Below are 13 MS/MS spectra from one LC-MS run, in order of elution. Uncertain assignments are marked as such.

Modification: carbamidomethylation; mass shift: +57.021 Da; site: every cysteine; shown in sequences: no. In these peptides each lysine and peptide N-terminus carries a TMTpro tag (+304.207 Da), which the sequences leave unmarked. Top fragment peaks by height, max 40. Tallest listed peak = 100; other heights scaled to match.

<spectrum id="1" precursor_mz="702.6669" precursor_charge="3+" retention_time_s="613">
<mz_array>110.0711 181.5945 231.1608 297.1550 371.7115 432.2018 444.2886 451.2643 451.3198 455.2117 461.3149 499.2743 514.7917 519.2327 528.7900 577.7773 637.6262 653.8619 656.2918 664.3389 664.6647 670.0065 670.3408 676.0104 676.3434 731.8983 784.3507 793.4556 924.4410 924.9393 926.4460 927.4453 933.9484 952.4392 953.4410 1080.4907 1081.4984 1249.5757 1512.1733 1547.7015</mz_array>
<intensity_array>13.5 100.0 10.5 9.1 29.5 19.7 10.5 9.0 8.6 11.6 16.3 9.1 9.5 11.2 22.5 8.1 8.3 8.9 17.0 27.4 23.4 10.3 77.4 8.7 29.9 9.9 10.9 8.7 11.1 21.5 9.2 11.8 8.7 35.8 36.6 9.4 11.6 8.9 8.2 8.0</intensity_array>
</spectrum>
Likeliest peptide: RPS(ph)DSVQPAQHSPCR (98%)
Chemical formula: C77[13C]7H138N27[15N]2O30PS
Share of listed intensity explained: 42%
Precursor neutral mass: 2104.979 Da
Peaks accounted for: 432.20 y3, 519.23 y4, 656.29 y5, 784.35 y6, 952.44 y8, 1080.49 y9, 461.31 b1, 231.16 b1++, 577.78 b7++, 1249.58 y11-NH3, 1547.70 y14-H3PO4, 371.71 b4-H3PO4++, 455.21 b5-H2O++, 528.79 b7-H3PO4++, 670.01 precursor-H3PO4+++, 297.16 int. QPA, 110.07 imm H, 953.44 y8 13C, 1081.50 y9 13C

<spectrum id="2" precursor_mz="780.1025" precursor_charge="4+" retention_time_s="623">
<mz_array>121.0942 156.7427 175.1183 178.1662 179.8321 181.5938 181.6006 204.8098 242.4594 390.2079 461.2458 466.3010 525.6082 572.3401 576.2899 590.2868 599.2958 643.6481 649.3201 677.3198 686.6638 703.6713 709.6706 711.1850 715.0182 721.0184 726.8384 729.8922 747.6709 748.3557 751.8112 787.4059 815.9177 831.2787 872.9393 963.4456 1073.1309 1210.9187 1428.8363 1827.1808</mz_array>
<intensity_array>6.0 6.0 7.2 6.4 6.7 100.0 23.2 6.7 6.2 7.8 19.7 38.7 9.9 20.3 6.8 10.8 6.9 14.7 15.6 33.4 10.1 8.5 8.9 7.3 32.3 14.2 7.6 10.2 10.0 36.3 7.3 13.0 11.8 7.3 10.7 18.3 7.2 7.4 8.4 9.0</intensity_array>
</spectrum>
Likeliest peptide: GKHPDGEEDGNS(ph)DQSQASEATGGR (95%)
Chemical formula: C109[13C]14H196N35[15N]4O53P
Share of listed intensity explained: 40%
Precursor neutral mass: 3116.381 Da
Peaks accounted for: 175.12 y1, 390.21 y4, 461.25 y5, 590.29 y6, 677.32 y7, 748.36 y8, 963.45 y10, 466.30 b3++, 572.34 b5++, 729.89 b8++, 787.41 b9++, 815.92 b10++, 872.94 b11++

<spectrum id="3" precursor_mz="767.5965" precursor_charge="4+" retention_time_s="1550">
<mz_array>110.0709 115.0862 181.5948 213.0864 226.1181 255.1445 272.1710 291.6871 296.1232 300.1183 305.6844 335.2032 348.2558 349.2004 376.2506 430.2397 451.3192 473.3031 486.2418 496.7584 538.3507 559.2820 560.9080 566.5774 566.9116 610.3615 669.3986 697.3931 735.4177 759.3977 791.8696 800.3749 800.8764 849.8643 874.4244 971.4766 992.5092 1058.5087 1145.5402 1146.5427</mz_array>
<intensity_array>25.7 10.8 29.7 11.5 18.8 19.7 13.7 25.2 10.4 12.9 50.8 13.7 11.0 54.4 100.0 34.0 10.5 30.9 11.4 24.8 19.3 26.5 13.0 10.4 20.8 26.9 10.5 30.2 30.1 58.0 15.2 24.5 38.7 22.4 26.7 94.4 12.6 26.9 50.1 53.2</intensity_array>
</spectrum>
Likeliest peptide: APHSPES(ph)PGHSDNPQSSPDSLEASPR (95%)
Chemical formula: C118[13C]7H193N36[15N]2O50P
Share of listed intensity explained: 77%
Precursor neutral mass: 3066.357 Da
Peaks accounted for: 272.17 y2, 430.24 y4, 559.28 y5, 759.40 y7, 874.42 y8, 971.48 y9, 486.24 y9++, 1058.51 y10, 1145.54 y11, 376.25 b1, 473.30 b2, 610.36 b3, 305.68 b3++, 697.39 b4, 349.20 b4++, 566.58 b13+++, 255.14 y2-NH3, 992.51 b7-H3PO4, 496.76 b7-H3PO4++, 348.26 a1, 669.40 a4, 213.09 int. PD, 226.12 int. PQ, 300.12 int. SPD, 110.07 imm H, 566.91 b13+++ 13C, 1146.54 y11 13C

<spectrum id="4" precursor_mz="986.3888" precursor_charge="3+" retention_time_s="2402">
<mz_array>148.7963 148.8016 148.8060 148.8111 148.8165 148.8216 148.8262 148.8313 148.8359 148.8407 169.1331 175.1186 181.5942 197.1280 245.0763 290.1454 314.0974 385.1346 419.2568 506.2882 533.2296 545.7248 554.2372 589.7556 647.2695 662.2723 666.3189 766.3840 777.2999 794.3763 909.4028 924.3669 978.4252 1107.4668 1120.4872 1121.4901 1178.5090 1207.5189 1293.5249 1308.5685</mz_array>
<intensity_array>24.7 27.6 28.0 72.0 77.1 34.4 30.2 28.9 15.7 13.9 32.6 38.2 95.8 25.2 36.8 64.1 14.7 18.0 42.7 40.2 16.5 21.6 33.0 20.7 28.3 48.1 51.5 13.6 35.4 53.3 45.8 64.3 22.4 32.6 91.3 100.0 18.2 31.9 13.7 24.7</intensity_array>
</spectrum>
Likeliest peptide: NSCQDS(ph)EADEETSPVFDEQDDR (99%)
Chemical formula: C108[13C]7H175N30[15N]2O55PS
Share of listed intensity explained: 62%
Precursor neutral mass: 2956.145 Da
Peaks accounted for: 175.12 y1, 290.15 y2, 533.23 y4, 662.27 y5, 777.30 y6, 924.37 y7, 1120.49 y9, 1207.52 y10, 1308.57 y11, 419.26 b1, 506.29 b2, 666.32 b3, 794.38 b4, 909.40 b5, 978.43 b6-H3PO4, 1107.47 b7-H3PO4, 1178.51 b8-H3PO4, 1293.52 b9-H3PO4, 766.38 a4, 169.13 int. PV-CO, 197.13 int. PV, 245.08 int. DE, 1121.49 y9 13C

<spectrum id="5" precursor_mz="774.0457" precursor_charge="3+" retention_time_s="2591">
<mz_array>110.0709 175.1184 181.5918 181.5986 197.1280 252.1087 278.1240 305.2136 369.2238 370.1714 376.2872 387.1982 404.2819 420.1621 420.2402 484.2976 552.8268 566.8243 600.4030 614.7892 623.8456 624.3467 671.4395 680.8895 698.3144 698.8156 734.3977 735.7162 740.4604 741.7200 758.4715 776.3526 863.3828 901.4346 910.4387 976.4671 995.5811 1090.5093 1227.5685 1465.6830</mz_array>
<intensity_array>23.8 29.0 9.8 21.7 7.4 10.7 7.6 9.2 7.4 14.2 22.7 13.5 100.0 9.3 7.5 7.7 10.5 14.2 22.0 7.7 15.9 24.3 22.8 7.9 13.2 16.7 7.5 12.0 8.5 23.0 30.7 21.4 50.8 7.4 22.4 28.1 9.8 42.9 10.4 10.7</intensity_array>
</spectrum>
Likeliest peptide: VPVASPS(ph)AHNISSSSGAPDR (90%); or VPVAS(ph)PSAHNISSSSGAPDR (10%)
Chemical formula: C88[13C]7H156N27[15N]2O36P
Share of listed intensity explained: 72%
Precursor neutral mass: 2319.115 Da
Peaks accounted for under the best match: 175.12 y1, 387.20 y3, 776.35 y8, 863.38 y9, 976.47 y10, 1090.51 y11, 1227.57 y12, 404.28 b1, 600.40 b3, 671.44 b4, 758.47 b5, 370.17 y3-NH3, 740.46 b5-H2O, 995.58 b8-H3PO4, 566.82 b9-H3PO4++, 623.85 b10-H3PO4++, 376.29 a1, 197.13 int. PV, 252.11 int. HN, 110.07 imm H, 305.21 whole tag, 624.35 b10-H3PO4++ 13C

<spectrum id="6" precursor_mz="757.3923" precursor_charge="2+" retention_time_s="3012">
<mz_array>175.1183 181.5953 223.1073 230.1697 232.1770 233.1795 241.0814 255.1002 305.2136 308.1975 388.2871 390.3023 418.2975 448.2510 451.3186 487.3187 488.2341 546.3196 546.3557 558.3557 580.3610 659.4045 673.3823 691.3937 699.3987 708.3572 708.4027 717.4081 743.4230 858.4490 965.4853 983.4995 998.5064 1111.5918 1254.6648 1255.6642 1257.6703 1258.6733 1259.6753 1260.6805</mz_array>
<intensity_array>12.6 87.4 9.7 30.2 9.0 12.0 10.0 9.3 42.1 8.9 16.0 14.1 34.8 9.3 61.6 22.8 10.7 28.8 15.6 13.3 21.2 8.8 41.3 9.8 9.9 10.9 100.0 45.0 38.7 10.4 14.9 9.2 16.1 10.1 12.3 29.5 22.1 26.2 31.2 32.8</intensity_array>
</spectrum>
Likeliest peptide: LS(ph)ADYEK (99%)
Chemical formula: C52[13C]14H107N10[15N]4O23P
Share of listed intensity explained: 45%
Precursor neutral mass: 1512.770 Da
Peaks accounted for: 451.32 y1, 580.36 y2, 743.42 y3, 858.45 y4, 418.30 b1, 998.51 y6-H3PO4, 487.32 b2-H3PO4, 558.36 b3-H3PO4, 673.38 b4-H3PO4, 965.49 b6-H3PO4, 390.30 a1, 708.40 precursor-H3PO4++, 305.21 whole tag

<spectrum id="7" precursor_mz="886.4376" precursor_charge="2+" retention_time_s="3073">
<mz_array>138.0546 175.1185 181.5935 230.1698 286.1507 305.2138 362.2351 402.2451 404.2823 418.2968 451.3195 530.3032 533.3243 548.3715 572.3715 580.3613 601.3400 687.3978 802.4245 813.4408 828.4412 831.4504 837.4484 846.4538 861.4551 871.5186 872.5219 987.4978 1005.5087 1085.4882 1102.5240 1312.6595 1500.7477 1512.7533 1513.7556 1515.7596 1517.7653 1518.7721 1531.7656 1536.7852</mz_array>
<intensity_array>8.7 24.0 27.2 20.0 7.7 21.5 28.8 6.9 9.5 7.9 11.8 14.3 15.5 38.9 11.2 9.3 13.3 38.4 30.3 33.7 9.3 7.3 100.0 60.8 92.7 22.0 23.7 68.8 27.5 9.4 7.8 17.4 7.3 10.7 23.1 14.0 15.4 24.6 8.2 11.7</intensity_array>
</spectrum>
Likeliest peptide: GPLDGS(ph)PYAQVQR (99%)
Chemical formula: C68[13C]7H120N19[15N]2O26P
Share of listed intensity explained: 52%
Precursor neutral mass: 1770.861 Da
Peaks accounted for: 175.12 y1, 402.25 y3, 530.30 y4, 601.34 y5, 861.46 y7, 362.24 b1, 572.37 b3, 687.40 b4, 286.15 y2-NH3, 987.50 y9-H3PO4, 1102.52 y10-H3PO4, 1312.66 y12-H3PO4, 813.44 b6-H3PO4, 837.45 precursor-H3PO4++, 305.21 whole tag

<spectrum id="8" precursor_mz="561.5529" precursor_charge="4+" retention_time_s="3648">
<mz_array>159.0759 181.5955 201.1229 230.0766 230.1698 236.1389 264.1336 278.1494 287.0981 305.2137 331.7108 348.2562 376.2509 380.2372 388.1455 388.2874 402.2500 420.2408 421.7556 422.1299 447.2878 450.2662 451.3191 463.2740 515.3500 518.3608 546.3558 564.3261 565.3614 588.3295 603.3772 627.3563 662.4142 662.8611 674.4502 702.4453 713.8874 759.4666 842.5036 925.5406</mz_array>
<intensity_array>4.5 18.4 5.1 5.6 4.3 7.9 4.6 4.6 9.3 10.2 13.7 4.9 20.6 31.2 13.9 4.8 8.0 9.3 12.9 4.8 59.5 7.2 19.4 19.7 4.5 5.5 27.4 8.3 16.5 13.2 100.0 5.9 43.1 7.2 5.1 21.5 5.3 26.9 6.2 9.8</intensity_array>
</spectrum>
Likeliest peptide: AAVGVTGNDITT(ph)PPNK (90%); or AAVGVT(ph)GNDITTPPNK (5%)
Chemical formula: C82[13C]14H162N21[15N]4O33P
Share of listed intensity explained: 76%
Precursor neutral mass: 2242.182 Da
Peaks accounted for under the best match: 451.32 y1, 565.36 y2, 662.41 y3, 331.71 y3++, 759.47 y4, 380.24 y4++, 376.25 b1, 447.29 b2, 546.36 b3, 603.38 b4, 702.45 b5, 421.76 y5-H3PO4++, 842.50 b7-H2O, 348.26 a1, 518.36 a3, 674.45 a5, 159.08 int. TG, 201.12 int. VT, 230.08 int. ND, 287.10 int. GND, 388.15 int. TGND, 305.21 whole tag

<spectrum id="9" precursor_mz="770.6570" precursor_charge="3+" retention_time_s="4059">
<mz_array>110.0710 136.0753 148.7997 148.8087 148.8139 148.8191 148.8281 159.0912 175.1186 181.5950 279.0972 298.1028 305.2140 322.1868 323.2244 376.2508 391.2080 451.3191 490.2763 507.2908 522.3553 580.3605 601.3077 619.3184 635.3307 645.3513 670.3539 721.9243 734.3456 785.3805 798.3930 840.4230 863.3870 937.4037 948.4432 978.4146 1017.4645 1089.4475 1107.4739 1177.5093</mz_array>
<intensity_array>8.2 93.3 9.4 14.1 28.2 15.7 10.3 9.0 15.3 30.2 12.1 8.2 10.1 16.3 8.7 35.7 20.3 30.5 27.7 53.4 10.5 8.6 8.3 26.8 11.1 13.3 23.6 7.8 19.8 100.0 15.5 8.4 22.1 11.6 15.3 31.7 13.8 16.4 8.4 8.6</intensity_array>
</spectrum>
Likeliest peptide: AMYDYSAQDEDEVS(ph)FR (99%)
Chemical formula: C90[13C]7H142N21[15N]2O38PS
Share of listed intensity explained: 65%
Precursor neutral mass: 2308.949 Da
Peaks accounted for: 175.12 y1, 322.19 y2, 376.25 b1, 507.29 b2, 670.35 b3, 785.38 b4, 948.44 b5, 391.21 y3-H3PO4, 490.28 y4-H3PO4, 619.32 y5-H3PO4, 734.35 y6-H3PO4, 863.39 y7-H3PO4, 978.41 y8-H3PO4, 1177.51 y10-H3PO4, 1017.46 b6-H2O, 279.10 int. YD, 136.08 imm Y, 305.21 whole tag

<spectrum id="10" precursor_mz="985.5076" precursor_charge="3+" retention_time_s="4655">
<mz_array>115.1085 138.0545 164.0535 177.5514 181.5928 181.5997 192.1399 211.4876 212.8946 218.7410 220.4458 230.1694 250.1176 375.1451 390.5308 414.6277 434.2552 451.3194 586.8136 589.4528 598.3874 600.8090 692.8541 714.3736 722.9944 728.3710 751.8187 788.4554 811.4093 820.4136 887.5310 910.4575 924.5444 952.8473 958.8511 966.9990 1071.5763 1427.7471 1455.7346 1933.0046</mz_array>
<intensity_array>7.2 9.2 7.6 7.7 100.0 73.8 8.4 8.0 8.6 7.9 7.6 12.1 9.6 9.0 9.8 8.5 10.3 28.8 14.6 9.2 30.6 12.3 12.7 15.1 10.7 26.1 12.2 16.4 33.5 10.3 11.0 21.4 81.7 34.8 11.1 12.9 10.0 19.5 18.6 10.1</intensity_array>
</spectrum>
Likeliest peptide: EASRPPEEPSAPS(ph)PTLPTQFK (75%); or EASRPPEEPSAPSPT(ph)LPTQFK (25%)
Precursor neutral mass: 2953.501 Da
Peaks accounted for under the best match: 451.32 y1, 598.39 y2, 924.54 y5, 434.26 b1, 1071.58 b7, 600.81 b8++, 692.85 b10++, 1455.73 b11, 728.37 b11++, 820.41 y12-H2O++, 811.41 b13-H3PO4++, 910.46 b15-H3PO4++, 1933.00 b16-H3PO4, 967.00 b16-H3PO4++, 1427.75 a11, 952.85 precursor-H3PO4+++

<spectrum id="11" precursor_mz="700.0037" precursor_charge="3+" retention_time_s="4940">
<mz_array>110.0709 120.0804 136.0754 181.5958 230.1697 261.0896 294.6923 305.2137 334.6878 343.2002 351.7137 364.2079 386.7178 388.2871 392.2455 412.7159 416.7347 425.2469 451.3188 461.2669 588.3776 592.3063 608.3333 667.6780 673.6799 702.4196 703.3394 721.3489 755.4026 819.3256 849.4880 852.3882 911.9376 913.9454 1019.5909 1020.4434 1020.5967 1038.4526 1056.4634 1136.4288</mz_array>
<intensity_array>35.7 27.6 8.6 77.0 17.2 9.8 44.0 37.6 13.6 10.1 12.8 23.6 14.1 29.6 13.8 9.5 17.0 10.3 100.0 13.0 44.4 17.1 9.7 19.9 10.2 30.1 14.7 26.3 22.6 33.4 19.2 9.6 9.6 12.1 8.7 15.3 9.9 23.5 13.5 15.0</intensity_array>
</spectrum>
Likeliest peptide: SS(ph)MEMEGIFNHK (95%)
Chemical formula: C75[13C]14H143N18[15N]4O29PS2
Share of listed intensity explained: 64%
Precursor neutral mass: 2096.989 Da
Peaks accounted for: 451.32 y1, 588.38 y2, 294.69 y2++, 702.42 y3, 351.71 y3++, 849.49 y4, 425.25 y4++, 1019.59 y6, 392.25 b1, 819.33 b4, 1136.43 b7, 343.20 y3-NH3++, 416.73 y4-NH3++, 461.27 b2-H3PO4, 592.31 b3-H3PO4, 721.35 b4-H3PO4, 852.39 b5-H3PO4, 1038.45 b7-H3PO4, 261.09 int. ME, 110.07 imm H, 120.08 imm F, 305.21 whole tag, 1020.60 y6 13C

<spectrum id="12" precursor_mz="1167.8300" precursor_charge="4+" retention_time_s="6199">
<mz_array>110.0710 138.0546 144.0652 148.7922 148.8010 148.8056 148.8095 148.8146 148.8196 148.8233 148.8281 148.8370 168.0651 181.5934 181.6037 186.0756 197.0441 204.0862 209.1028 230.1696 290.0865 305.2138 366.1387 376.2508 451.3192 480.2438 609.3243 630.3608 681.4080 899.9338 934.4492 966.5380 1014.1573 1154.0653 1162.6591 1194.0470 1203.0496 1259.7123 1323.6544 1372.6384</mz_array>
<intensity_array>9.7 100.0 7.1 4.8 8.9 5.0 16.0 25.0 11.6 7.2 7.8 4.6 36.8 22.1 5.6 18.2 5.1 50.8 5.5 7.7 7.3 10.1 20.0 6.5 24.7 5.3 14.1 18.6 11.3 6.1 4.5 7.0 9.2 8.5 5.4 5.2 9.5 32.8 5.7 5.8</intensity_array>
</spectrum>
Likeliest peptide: AVTSAEERS(ph)PSWISASMTEPLEHAEGVATPPVGEVTEK (45%); or AVTS(ph)AEERSPSWISASMTEPLEHAEGVATPPVGEVTEK (25%); or AVT(ph)SAEERSPSWISASMTEPLEHAEGVATPPVGEVTEK (20%)
Precursor neutral mass: 4667.291 Da
Peaks accounted for under the best match: 451.32 y1, 681.41 y3, 966.54 y6, 1162.66 y8, 1259.71 y9, 630.36 y9++, 376.25 b1, 899.93 b13++, 1203.05 b19++, 1372.64 b22++, 609.32 b9-H3PO4++, 934.45 b14-H2O++, 1154.07 b19-H3PO4++, 1194.05 b19-H2O++, 1323.65 b22-H3PO4++, 480.24 int. PPVGE, 110.07 imm H, 305.21 whole tag

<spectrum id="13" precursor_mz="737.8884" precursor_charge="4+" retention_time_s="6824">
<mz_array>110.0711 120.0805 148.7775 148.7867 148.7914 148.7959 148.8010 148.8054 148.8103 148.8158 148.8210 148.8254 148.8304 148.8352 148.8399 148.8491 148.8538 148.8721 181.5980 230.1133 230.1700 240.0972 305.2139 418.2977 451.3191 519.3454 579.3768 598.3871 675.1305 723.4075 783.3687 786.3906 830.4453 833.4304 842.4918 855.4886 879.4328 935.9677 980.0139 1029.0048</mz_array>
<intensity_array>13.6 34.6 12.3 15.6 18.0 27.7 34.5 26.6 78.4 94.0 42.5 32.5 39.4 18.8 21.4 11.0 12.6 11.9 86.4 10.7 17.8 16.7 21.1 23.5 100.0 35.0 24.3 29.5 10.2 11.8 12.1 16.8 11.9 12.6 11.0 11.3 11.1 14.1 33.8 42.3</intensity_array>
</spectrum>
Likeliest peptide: LTPPESQS(ph)PLHWLADLAEQK (70%); or LTPPES(ph)QSPLHWLADLAEQK (20%)
Precursor neutral mass: 2947.524 Da
Peaks accounted for under the best match: 451.32 y1, 579.38 y2, 418.30 b1, 519.35 b2, 842.49 b5, 786.39 b11++, 879.43 b12++, 935.97 b13++, 1029.00 b15++, 598.39 b3-H2O, 830.45 b12-H3PO4++, 980.01 b15-H3PO4++, 110.07 imm H, 305.21 whole tag

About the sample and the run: Source species: Mus musculus. The sample: strain: Collaborative Cross strains (mixed in multiplex); material: heart; treatment: fasted 6 hours; extract: Fe-NTA phosphopeptide enrichment; multiplexed samples: male and female mice of 58 Collaborative Cross strains plus pooled reference. The peptides result from digestion with trypsin. The spectra were recorded with HCD fragmentation.